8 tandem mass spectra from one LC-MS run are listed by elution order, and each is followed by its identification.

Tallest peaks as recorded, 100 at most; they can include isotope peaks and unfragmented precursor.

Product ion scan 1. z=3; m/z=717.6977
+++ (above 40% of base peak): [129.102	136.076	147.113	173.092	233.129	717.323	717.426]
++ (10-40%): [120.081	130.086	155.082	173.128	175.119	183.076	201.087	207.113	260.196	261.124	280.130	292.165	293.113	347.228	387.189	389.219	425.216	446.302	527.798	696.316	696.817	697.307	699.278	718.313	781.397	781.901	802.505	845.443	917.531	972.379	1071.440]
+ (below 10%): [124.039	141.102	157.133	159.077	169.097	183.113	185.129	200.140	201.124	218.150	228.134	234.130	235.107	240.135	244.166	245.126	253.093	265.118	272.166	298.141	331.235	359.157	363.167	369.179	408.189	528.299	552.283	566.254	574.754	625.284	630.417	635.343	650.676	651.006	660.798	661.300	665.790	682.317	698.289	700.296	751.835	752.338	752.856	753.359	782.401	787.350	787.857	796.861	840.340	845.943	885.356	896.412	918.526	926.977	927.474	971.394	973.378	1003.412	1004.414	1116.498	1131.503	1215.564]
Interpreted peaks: 147.113 -> y1; 260.196 -> y2; 347.228 -> y3; 446.302 -> y4; 630.417 -> y6; 802.505 -> y8; 917.531 -> y9; 527.798 -> y10^2+; 635.343 -> y13^2+; 781.397 -> y15^2+; 845.443 -> y16^2+; 926.977 -> y17^2+; 201.087 -> b2; 298.141 -> b3; 129.102 -> y1-18; 130.086 -> y1-17; 183.076 -> b2-18; 280.130 -> b3-18; 665.790 -> b12-18^2+; 751.835 -> b14-18^2+; 787.350 -> b15-18^2+; 173.092 -> a2; 359.157 -> internal-DTAA; 389.219 -> internal-PYK; 552.283 -> internal-PYKY; 136.076 -> immonium Y; 528.299 -> y10^2+ M+1; 752.338 -> b14-18^2+ M+1; 781.901 -> y15^2+ M+1; 782.401 -> y15^2+ M+2; 787.857 -> b15-18^2+ M+1; 845.943 -> y16^2+ M+1; 918.526 -> y9 M+1; 927.474 -> y17^2+ M+1
Best candidate: EAPYKYEGGTHDTAAIVSLK isolated at M+1, near certain

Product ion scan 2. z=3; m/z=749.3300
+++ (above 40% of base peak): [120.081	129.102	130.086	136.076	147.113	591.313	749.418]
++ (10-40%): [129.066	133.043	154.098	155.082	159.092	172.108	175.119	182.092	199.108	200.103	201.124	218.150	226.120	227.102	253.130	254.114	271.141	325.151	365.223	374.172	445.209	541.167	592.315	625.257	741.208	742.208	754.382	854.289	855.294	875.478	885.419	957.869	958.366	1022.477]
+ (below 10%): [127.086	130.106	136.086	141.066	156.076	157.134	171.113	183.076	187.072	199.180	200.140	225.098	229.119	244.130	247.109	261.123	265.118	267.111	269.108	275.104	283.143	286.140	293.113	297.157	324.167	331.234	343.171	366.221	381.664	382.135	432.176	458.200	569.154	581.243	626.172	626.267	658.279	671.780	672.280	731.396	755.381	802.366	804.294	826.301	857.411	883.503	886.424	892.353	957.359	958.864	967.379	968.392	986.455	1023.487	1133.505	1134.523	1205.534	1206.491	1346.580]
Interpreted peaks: 147.113 -> y1; 218.150 -> y2; 365.223 -> y3; 591.313 -> y5; 754.382 -> y6; 885.419 -> y7; 1022.477 -> y8; 200.103 -> b2; 271.141 -> b3; 129.102 -> y1-18; 130.086 -> y1-17; 200.140 -> y2-18; 201.124 -> y2-17; 1133.505 -> y9-17; 182.092 -> b2-18; 183.076 -> b2-17; 253.130 -> b3-18; 254.114 -> b3-17; 324.167 -> b4-18; 325.151 -> b4-17; 625.257 -> b7-18; 381.664 -> b8-18^2+; 892.353 -> b9-17; 1206.491 -> b11-17; 671.780 -> b12-18^2+; 672.280 -> b12-17^2+; 172.108 -> a2; 129.066 -> internal-AG; 187.072 -> internal-GE; 199.108 -> internal-PE-28; 227.102 -> internal-PE; 261.123 -> internal-YP; 267.111 -> internal-HE; 269.108 -> internal-HM; 374.172 -> internal-PEF; 382.135 -> internal-EN[Deamidated]H; 445.209 -> internal-PEFA; 581.243 -> internal-HEWQ; 120.081 -> immonium F; 136.076 -> immonium Y; 159.092 -> immonium W; 130.106 -> y1-18 M+1; 592.315 -> y5 M+1; 755.381 -> y6 M+1; 886.424 -> y7 M+1; 1023.487 -> y8 M+1
Best candidate: QAAAGEN[Deamidated]HEWQHMYPEFAK isolated at M+1, very likely

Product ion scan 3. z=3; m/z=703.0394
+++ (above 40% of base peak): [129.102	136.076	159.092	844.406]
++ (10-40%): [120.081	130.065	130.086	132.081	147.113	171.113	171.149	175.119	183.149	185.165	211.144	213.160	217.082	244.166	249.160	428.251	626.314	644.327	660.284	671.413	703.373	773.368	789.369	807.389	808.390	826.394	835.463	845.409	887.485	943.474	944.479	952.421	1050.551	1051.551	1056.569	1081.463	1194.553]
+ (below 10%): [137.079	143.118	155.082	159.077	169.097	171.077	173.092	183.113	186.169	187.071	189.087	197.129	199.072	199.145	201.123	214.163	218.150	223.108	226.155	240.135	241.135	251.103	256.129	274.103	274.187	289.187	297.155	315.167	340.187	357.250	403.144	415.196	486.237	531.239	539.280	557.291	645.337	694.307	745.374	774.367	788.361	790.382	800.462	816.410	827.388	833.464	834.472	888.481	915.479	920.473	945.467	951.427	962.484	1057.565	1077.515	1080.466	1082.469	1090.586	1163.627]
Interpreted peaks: 147.113 -> y1; 244.166 -> y2; 357.250 -> y3; 671.413 -> y6; 887.485 -> y8; 1050.551 -> y9; 1163.627 -> y10; 173.092 -> b3^2+; 660.284 -> b6; 773.368 -> b7; 844.406 -> b8; 943.474 -> b9; 129.102 -> y1-18; 130.086 -> y1-17; 226.155 -> y2-18; 826.394 -> b8-18; 745.374 -> a7; 816.410 -> a8; 915.479 -> a9; 274.103 -> internal-SEG; 297.155 -> internal-GEK-18; 315.167 -> internal-GEK; 403.144 -> internal-SEGE; 428.251 -> internal-GEKL; 136.076 -> immonium Y; 137.079 -> immonium Y M+1; 774.367 -> b7 M+1; 845.409 -> b8 M+1; 888.481 -> y8 M+1; 944.479 -> b9 M+1; 1051.551 -> y9 M+1
Best candidate: KTDEEGLAVLYSEGEKLPK isolated at M+1, near certain

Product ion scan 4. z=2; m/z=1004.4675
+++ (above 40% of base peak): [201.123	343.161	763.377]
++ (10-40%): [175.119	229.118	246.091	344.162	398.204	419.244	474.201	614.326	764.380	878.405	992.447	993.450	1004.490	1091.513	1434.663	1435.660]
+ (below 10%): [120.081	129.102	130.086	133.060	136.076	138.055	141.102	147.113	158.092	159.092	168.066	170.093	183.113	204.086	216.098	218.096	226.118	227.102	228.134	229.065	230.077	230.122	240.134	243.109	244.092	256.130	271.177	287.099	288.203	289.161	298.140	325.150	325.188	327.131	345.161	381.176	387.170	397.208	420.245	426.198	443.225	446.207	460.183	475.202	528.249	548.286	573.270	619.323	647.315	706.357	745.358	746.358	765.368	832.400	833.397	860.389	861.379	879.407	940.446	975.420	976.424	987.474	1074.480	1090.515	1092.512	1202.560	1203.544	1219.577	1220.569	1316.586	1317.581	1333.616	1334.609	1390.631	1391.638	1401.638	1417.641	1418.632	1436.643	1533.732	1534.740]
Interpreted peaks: 175.119 -> y1; 288.203 -> y2; 419.244 -> y3; 548.286 -> y4; 619.323 -> y5; 706.357 -> y6; 763.377 -> y7; 878.405 -> y8; 992.447 -> y9; 1091.513 -> y10; 1219.577 -> y11; 1333.616 -> y12; 1434.663 -> y13; 1533.732 -> y14; 229.118 -> b2; 343.161 -> b3; 474.201 -> b4; 573.270 -> b5; 158.092 -> y1-17; 271.177 -> y2-17; 860.389 -> y8-18; 861.379 -> y8-17; 975.420 -> y9-17; 1074.480 -> y10-17; 1316.586 -> y12-17; 1417.641 -> y13-17; 325.150 -> b3-18; 201.123 -> a2; 446.207 -> a4; 216.098 -> internal-TN; 218.096 -> internal-NM-28; 228.134 -> internal-IN; 230.077 -> internal-ND; 243.109 -> internal-NQ; 246.091 -> internal-NM; 287.099 -> internal-NDG; 345.161 -> internal-NMV; 443.225 -> internal-VTNQ; 230.122 -> b2 M+1; 344.162 -> b3 M+1; 420.245 -> y3 M+1; 475.202 -> b4 M+1; 764.380 -> y7 M+1; 879.407 -> y8 M+1; 976.424 -> y9-17 M+1; 993.450 -> y9 M+1; 1092.512 -> y10 M+1; 1317.581 -> y12-17 M+1; 1334.609 -> y12 M+1; 1435.660 -> y13 M+1; 1534.740 -> y14 M+1
Best candidate: DINMVTNQVNDGSAEMLR isolated at M+1, near certain

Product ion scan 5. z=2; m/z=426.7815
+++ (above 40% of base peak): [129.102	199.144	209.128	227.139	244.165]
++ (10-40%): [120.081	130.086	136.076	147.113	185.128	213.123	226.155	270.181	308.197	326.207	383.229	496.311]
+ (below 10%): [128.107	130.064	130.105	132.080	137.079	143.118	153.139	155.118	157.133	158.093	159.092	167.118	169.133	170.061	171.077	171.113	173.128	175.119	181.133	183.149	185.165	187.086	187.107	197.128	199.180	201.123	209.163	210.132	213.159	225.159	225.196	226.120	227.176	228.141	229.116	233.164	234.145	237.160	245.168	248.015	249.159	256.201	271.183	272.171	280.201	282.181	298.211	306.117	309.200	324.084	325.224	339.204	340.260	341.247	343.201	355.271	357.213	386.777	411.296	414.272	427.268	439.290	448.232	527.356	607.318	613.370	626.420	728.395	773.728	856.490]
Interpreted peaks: 147.113 -> y1; 244.165 -> y2; 414.272 -> y4; 527.356 -> y5; 626.420 -> y6; 227.139 -> b2; 326.207 -> b3; 439.290 -> b4; 496.311 -> b5; 129.102 -> y1-18; 130.086 -> y1-17; 226.155 -> y2-18; 209.128 -> b2-18; 308.197 -> b3-18; 199.144 -> a2; 298.211 -> a3; 411.296 -> a4; 143.118 -> internal-IG-28; 171.113 -> internal-IG; 185.165 -> internal-VI-28; 187.107 -> internal-SV; 213.159 -> internal-VI; 270.181 -> internal-VIG; 357.213 -> internal-SVIG; 130.105 -> y1-18 M+1; 210.132 -> b2-18 M+1; 228.141 -> b2 M+1; 245.168 -> y2 M+1; 271.183 -> internal-VIG M+1; 309.200 -> b3-18 M+1
Best candidate: [Delta:H(2)C(2)]-ISVIGIPK, very likely

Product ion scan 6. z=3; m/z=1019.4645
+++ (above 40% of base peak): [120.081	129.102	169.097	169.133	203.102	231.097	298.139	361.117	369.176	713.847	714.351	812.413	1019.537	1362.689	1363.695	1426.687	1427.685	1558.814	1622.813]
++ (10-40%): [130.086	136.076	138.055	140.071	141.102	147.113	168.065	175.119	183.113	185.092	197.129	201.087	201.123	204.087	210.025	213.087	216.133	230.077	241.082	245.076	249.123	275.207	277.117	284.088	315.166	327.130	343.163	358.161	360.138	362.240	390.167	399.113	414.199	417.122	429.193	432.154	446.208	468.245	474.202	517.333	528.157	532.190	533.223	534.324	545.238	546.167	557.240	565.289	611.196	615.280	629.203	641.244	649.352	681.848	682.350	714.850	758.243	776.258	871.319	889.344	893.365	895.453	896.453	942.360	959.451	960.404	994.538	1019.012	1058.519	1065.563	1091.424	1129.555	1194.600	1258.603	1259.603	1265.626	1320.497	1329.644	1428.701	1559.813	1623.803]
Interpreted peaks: 147.113 -> y1; 275.207 -> y2; 362.240 -> y3; 534.324 -> y5; 649.352 -> y6; 812.413 -> y7; 959.451 -> y8; 1058.519 -> y9; 1129.555 -> y10; 1258.603 -> y11; 1329.644 -> y12; 1426.687 -> y13; 713.847 -> y13^2+; 1622.813 -> y15; 231.097 -> b2; 360.138 -> b3; 532.190 -> b5; 776.258 -> b7; 889.344 -> b8; 1091.424 -> b10; 1320.497 -> b13; 129.102 -> y1-18; 130.086 -> y1-17; 895.453 -> y8-64; 1065.563 -> y10-64; 1194.600 -> y11-64; 1362.689 -> y13-64; 681.848 -> y13-64^2+; 1558.814 -> y15-64; 213.087 -> b2-18; 629.203 -> b6-18; 758.243 -> b7-18; 942.360 -> b9-18; 203.102 -> a2; 230.077 -> internal-GGD; 298.139 -> internal-PAE; 343.163 -> internal-GGDI; 358.161 -> internal-DEL; 361.117 -> internal-MGGD; 369.176 -> internal-PAEA; 417.122 -> internal-EGDD; 468.245 -> internal-PAEAV; 615.280 -> internal-PAEAVM[Oxidation]; 136.076 -> immonium Y; 682.350 -> y13-64^2+ M+1; 714.351 -> y13^2+ M+1; 714.850 -> y13^2+ M+2; 896.453 -> y8-64 M+1; 1259.603 -> y11 M+1; 1363.695 -> y13-64 M+1; 1427.685 -> y13 M+1; 1559.813 -> y15-64 M+1; 1623.803 -> y15 M+1
Best candidate: TEEGDDELAMGGDIPVPAEAVM[Oxidation]YDTASKK isolated at M+1, near certain

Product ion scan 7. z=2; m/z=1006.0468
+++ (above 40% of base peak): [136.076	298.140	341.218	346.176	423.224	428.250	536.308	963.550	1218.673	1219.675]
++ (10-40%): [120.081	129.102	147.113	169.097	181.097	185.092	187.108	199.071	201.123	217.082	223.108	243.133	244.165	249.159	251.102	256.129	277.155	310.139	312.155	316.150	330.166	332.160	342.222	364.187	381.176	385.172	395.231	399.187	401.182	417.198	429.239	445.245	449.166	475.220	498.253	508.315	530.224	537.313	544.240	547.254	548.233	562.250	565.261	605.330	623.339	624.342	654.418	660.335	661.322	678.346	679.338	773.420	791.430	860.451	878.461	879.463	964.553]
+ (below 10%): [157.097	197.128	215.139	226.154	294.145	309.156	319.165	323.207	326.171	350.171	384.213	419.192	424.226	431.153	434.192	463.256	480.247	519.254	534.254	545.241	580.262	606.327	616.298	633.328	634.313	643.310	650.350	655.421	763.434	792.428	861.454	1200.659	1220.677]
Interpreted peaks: 147.113 -> y1; 244.165 -> y2; 341.218 -> y3; 428.250 -> y4; 654.418 -> y6; 963.550 -> y9; 1218.673 -> y12; 791.430 -> y15^2+; 187.108 -> b2; 316.150 -> b3; 129.102 -> y1-18; 226.154 -> y2-18; 323.207 -> y3-18; 1200.659 -> y12-18; 169.097 -> b2-18; 298.140 -> b3-18; 498.253 -> b5-18; 661.322 -> b6-18; 256.129 -> internal-PGT; 310.139 -> internal-PPD; 312.155 -> internal-SEL-18; 326.171 -> internal-PDL; 330.166 -> internal-SEL; 346.176 -> internal-LSY-18; 364.187 -> internal-LSY; 395.231 -> internal-ISPP; 417.198 -> internal-SELS; 423.224 -> internal-PPDL; 536.308 -> internal-PPDLI; 565.261 -> internal-PGTPPD; 623.339 -> internal-PPDLIS; 136.076 -> immonium Y; 342.222 -> y3 M+1; 424.226 -> internal-PPDL M+1; 537.313 -> internal-PPDLI M+1; 624.342 -> internal-PPDLIS M+1; 655.421 -> y6 M+1; 964.553 -> y9 M+1; 1219.675 -> y12 M+1; 1220.677 -> y12 M+2
Best candidate: VSELSYIPGTPPDLISPPK isolated at M+1, near certain

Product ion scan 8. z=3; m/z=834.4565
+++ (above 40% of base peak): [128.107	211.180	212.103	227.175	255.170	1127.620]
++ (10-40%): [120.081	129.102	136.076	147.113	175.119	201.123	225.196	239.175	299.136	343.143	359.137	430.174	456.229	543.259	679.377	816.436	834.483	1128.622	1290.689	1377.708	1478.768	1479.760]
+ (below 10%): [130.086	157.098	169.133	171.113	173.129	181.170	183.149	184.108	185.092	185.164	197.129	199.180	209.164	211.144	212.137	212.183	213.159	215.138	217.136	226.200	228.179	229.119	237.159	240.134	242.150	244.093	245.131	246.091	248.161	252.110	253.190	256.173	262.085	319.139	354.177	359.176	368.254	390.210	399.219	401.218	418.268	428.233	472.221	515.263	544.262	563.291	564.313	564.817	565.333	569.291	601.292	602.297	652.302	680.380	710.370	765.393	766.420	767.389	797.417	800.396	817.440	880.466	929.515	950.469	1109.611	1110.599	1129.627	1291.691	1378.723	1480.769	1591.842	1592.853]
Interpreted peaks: 147.113 -> y1; 248.161 -> y2; 418.268 -> y4; 565.333 -> y5; 679.377 -> y6; 816.436 -> y7; 929.515 -> y8; 1127.620 -> y10; 564.313 -> y10^2+; 1290.689 -> y11; 1377.708 -> y12; 1478.768 -> y13; 1591.842 -> y14; 255.170 -> b2; 368.254 -> b3; 797.417 -> b7; 129.102 -> y1-18; 130.086 -> y1-17; 201.123 -> y4-17^2+; 1109.611 -> y10-18; 1110.599 -> y10-17; 237.159 -> b2-18; 128.107 -> a1; 227.175 -> a2; 157.098 -> internal-SP-28; 171.113 -> internal-GL; 184.108 -> internal-PN-28; 185.092 -> internal-SP; 185.164 -> internal-VI-28; 197.129 -> internal-IT-18; 212.103 -> internal-PN; 213.159 -> internal-VI; 215.138 -> internal-IT; 217.136 -> internal-ML-28; 245.131 -> internal-ML; 246.091 -> internal-NM; 252.110 -> internal-HN; 299.136 -> internal-SPN; 319.139 -> internal-NFG; 343.143 -> internal-PNM; 359.176 -> internal-NML; 430.174 -> internal-SPNM; 456.229 -> internal-PNML; 563.291 -> internal-PTLHN; 120.081 -> immonium F; 136.076 -> immonium Y; 228.179 -> a2 M+1; 256.173 -> b2 M+1; 564.817 -> y10^2+ M+1; 680.380 -> y6 M+1; 817.440 -> y7 M+1; 1128.622 -> y10 M+1; 1129.627 -> y10 M+2; 1291.691 -> y11 M+1; 1378.723 -> y12 M+1; 1479.760 -> y13 M+1; 1480.769 -> y13 M+2; 1592.853 -> y14 M+1
Best candidate: [Acetyl]-LVISPNMLITSYPTLHNFGLTK, very likely

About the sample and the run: Sample species: Treponema denticola ATCC 35405. Experimental condition: strain: ATCC 35405. The digesting enzyme was trypsin. Instrument = Q Exactive.